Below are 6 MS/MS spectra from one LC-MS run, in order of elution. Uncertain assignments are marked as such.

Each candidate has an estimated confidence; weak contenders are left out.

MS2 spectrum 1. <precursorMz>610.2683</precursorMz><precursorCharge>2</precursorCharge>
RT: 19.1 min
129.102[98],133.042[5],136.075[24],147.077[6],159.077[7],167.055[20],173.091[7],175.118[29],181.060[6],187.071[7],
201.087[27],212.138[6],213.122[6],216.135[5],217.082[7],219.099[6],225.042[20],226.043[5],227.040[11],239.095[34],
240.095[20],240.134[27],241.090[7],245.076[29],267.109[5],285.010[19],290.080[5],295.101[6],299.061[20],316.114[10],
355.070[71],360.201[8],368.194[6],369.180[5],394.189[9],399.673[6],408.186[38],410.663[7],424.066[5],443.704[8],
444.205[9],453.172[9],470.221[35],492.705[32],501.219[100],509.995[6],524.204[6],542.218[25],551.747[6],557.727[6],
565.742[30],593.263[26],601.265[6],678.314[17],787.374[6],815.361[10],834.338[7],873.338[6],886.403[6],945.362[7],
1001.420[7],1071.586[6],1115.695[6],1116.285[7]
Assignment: KEQYEHADEA
Posterior probability: 0.99
Peak annotations: 136.075 (imm Y), 201.087 (y(2)-H2O), 219.099 (y(2)), 240.134 (b(2)-H2O), 316.114 (y(3)-H2O), 368.194 (b(3)-H2O), 369.180 (b(3)-NH3), 399.673 (b(6)-NH3++), 408.186 (b(6)++), 443.704 (b(7)++), 444.205 (b(7)++ 13C), 453.172 (internal EHAD), 492.705 (b(8)-NH3++), 501.219 (b(8)++), 524.204 (y(5)-H2O), 542.218 (y(5)), 565.742 (b(9)++), 601.265 (p-H2O++), 678.314 (b(5)), 787.374 (a(6)), 815.361 (b(6)), 834.338 (y(7)), 886.403 (b(7)), 945.362 (y(8)-NH3), 1001.420 (b(8))

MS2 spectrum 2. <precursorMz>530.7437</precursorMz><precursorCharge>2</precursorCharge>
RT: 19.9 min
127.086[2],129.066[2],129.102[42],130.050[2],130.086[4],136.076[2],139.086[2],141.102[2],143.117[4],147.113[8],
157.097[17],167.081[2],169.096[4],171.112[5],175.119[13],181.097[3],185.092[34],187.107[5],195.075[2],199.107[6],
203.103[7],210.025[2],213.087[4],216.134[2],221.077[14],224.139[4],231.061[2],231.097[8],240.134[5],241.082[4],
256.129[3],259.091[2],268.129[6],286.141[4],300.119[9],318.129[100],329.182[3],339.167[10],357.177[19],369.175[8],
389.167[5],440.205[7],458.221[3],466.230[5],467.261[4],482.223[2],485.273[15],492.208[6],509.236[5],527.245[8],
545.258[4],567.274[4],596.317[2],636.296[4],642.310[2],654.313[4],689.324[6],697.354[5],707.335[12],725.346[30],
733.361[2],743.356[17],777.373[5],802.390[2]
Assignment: EEKPTSAPSS(fo)
Posterior probability: 0.45
Close rivals: EEKPTSAPS(fo)S 0.45
Same sequence; the site is what is uncertain.
Peak annotations (top candidate): 221.077 (y(2)), 231.097 (a(2)), 241.082 (b(2)-H2O), 256.129 (internal SAP), 259.091 (b(2)), 268.129 (internal PTS-H2O), 286.141 (internal PTS), 300.119 (y(3)-H2O), 318.129 (y(3)), 357.177 (internal PTSA), 369.175 (b(3)-H2O), 389.167 (y(4)), 466.230 (y(9)++), 567.274 (b(5)-H2O), 654.313 (b(6)-H2O), 725.346 (b(7)-H2O), 743.356 (b(7)), 802.390 (y(8))

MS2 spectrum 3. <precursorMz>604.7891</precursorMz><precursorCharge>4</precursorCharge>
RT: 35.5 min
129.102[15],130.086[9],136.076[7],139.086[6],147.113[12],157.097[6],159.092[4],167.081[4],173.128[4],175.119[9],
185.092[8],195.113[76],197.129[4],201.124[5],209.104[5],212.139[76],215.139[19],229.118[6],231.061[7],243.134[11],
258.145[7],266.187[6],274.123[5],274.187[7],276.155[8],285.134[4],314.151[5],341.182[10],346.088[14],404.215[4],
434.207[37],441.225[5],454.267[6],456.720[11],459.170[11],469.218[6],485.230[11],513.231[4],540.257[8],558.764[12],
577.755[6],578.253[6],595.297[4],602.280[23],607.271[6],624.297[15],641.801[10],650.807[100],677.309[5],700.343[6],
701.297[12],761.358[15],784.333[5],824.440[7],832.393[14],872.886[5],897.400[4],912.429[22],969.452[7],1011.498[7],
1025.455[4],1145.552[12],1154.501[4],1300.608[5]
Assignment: (cam)-KMEIIDDDVPSFHAHGYQEK
Posterior probability: 0.35
Close rivals: KME(cam)IIDDDVPSFHAHGYQEK 0.10; KM(cam)EIIDDDVPSFHAHGYQEK 0.10; K(cam)MEIIDDDVPSFHAHGYQEK 0.05
Same sequence; the site is what is uncertain.
Peak annotations (top candidate): 129.102 (y(1)-H2O), 130.086 (y(1)-NH3), 136.076 (imm Y), 147.113 (y(1)), 157.097 (internal PS-CO), 167.081 (internal PS-H2O), 185.092 (internal PS), 197.129 (internal VP), 201.124 (internal ID-CO), 209.104 (internal HA), 215.139 (internal EI-CO), 229.118 (internal ID), 231.061 (internal DD), 243.134 (internal EI), 258.145 (y(2)-H2O), 276.155 (y(2)), 285.134 (internal FH), 346.088 (internal DDD), 404.215 (y(3)), 434.207 (y(11)+++), 459.170 (internal IDDD), 469.218 (internal PSFH), 485.230 (y(8)++), 540.257 (internal PSFHA), 558.764 (b(9)++), 602.280 (y(10)++), 607.271 (y(5)-NH3), 624.297 (y(5)), 641.801 (b(11)-H2O++), 650.807 (b(11)++), 700.343 (y(12)++), 761.358 (y(6)), 832.393 (y(7)), 872.886 (y(15)++), 969.452 (y(8)), 1300.608 (b(11))

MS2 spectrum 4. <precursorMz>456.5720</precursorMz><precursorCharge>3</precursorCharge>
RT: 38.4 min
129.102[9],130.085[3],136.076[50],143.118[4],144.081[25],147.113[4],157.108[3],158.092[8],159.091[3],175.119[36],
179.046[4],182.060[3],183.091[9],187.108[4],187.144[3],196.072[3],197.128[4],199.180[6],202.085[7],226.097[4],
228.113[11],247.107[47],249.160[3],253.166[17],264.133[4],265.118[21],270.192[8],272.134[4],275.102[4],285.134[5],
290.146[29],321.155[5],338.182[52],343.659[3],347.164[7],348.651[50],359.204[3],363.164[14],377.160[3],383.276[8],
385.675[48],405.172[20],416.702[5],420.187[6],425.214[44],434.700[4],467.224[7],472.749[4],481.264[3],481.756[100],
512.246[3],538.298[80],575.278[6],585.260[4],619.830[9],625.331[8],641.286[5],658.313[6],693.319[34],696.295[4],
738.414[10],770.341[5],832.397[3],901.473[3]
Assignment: Q(deam)YLLRPQ(deam)EYR
Posterior probability: 0.99
Peak annotations: 136.076 (imm Y), 157.108 (y(1)-H2O), 158.092 (y(1)-NH3), 175.119 (y(1)), 265.118 (a(2)), 270.192 (internal LR), 275.102 (b(2)-H2O), 321.155 (y(2)-NH3), 338.182 (y(2)), 347.164 (y(5)++), 383.276 (internal LLR), 416.702 (y(6)-NH3++), 425.214 (y(6)++), 467.224 (y(3)), 472.749 (y(7)-H2O++), 481.756 (y(7)++), 512.246 (internal RPQ(deam)E), 538.298 (y(8)++), 619.830 (y(9)++), 693.319 (y(5)), 832.397 (y(6)-NH3), 901.473 (b(7))

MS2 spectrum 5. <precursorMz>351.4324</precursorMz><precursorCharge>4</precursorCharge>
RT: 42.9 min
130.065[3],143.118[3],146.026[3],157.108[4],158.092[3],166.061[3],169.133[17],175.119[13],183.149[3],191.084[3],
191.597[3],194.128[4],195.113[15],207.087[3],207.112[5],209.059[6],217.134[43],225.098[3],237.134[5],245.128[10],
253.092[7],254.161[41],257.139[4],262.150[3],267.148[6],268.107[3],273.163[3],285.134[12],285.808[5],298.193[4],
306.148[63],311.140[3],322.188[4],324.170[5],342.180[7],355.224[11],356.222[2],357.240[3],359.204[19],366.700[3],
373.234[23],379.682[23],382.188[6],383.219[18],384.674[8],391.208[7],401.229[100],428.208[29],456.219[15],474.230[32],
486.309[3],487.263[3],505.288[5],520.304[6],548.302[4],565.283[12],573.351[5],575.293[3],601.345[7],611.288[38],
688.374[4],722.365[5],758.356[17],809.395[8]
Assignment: RPFFPFHS(fo)PSR
Posterior probability: 0.90
Peak annotations: 157.108 (y(1)-H2O), 158.092 (y(1)-NH3), 175.119 (y(1)), 217.134 (internal PF-CO), 225.098 (internal HS(fo)-CO), 237.134 (b(2)-NH3), 245.128 (internal PF), 253.092 (internal HS(fo)), 254.161 (b(2)), 257.139 (internal FH-CO), 262.150 (y(2)), 285.134 (internal FH), 285.808 (y(7)+++), 306.148 (y(5)++), 342.180 (y(3)-NH3), 359.204 (y(3)), 373.234 (a(3)), 379.682 (y(6)++), 382.188 (internal PFH), 383.219 (b(3)-H2O), 401.229 (b(3)), 428.208 (y(7)++), 456.219 (y(4)-H2O), 474.230 (y(4)), 520.304 (a(4)), 548.302 (b(4)), 611.288 (y(5)), 758.356 (y(6))

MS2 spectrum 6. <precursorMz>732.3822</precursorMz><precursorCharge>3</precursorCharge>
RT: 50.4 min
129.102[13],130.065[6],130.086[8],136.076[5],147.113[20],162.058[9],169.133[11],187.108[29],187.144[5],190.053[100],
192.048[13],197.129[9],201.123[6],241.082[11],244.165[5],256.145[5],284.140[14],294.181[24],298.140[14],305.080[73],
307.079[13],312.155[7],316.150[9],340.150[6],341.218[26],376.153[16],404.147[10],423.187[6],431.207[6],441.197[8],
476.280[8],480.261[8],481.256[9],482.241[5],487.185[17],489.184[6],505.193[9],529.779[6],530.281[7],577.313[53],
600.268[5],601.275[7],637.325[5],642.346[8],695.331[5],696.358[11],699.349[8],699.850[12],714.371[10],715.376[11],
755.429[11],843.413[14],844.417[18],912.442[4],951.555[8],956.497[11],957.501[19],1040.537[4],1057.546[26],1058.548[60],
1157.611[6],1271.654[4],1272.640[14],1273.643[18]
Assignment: no confident match

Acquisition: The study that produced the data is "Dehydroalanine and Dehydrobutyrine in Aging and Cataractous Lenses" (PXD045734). Organism(s): Homo sapiens. Sample details: material: lens fiber cells; extract: urea-insoluble fraction; lens region: outer nucleus. The proteins underwent trypsin digestion. MS2 spectra: HCD, acquired on Q Exactive.